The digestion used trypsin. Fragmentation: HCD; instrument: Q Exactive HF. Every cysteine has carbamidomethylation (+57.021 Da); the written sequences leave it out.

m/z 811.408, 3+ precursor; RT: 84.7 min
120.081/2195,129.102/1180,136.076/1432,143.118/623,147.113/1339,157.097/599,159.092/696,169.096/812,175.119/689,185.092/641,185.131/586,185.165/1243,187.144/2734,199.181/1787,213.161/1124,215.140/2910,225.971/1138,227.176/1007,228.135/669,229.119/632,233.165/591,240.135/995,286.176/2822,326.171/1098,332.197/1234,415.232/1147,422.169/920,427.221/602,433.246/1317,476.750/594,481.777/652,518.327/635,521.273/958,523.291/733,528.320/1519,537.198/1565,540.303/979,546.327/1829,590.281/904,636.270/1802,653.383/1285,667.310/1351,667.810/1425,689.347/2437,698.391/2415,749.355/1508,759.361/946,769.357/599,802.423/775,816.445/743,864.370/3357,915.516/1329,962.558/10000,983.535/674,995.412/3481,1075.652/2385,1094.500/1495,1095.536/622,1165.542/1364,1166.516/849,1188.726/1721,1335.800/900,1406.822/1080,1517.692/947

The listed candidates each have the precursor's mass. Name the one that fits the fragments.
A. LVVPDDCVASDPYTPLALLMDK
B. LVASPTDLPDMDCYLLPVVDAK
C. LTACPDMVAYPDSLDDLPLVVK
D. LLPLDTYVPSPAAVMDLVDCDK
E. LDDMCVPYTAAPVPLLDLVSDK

Pick D, LLPLDTYVPSPAAVMDLVDCDK.

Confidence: secure, 99%
Labelled peaks: 129.102 (y1-18); 136.076 (Imm-Y); 147.113 (y1); 199.181 (a2); 227.176 (b2); 240.135 (int. PAA); 326.171 (int. PLD); 422.169 (y3); 427.221 (int. PLDT); 523.291 (int. PSPAAV); 537.198 (y4); 590.281 (int. PLDTY); 636.270 (y5); 653.383 (b6); 667.310 (y12(2+)); 667.810 (y12(2+) isotope); 689.347 (int. PLDTYV); 749.355 (y6); 759.361 (y14(2+)); 816.445 (b7); 864.370 (y7); 915.516 (b8); 995.412 (y8); 1094.500 (y9); 1165.542 (y10); 1517.692 (y14)